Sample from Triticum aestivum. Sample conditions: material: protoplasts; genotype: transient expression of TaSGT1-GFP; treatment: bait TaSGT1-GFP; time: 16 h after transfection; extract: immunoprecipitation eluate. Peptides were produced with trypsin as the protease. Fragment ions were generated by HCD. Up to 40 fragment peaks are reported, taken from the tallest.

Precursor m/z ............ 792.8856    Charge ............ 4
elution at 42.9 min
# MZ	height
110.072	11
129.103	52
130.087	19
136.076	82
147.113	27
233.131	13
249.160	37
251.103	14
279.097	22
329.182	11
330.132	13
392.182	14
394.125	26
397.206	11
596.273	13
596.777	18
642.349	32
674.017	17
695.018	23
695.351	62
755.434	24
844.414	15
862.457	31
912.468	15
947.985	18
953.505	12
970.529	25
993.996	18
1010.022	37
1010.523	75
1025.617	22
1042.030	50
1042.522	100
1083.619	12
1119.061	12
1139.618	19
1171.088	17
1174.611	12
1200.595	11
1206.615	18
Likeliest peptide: IYDYDVYNDLGNPDDEKNPTTRPVLGGK (90%)
Formula: C139H210N36O49
Theoretical neutral mass: 3167.5047 Da
Mass error: +2.7 ppm
Intensity explained: 33%
Bonds covered: 7 of 27
Measured neutral mass: 3167.513 Da
Order not shown by the fragments: I1-D3, Y4-V6, N8-L10, G11-N12, P13-N18, P19-G27
Fragment matches: 129.10 y1-H2O, 130.09 y1-NH3, 136.08 imm Y, 147.11 y1, 249.16 a2, 392.18 b3, 394.13 DYD internal, 862.46 y16++, 947.99 y18++, 1025.62 y10, 1119.06 y21++, 1200.60 y22++
Another precursor seems to contribute: KAEEALLASGLPYTIVRPGGM[Oxidation]ERPTDSYK, charge 4, m/z 792.16; its peaks: 329.18 b3, 642.35 b6, 755.43 b7, 970.53 b10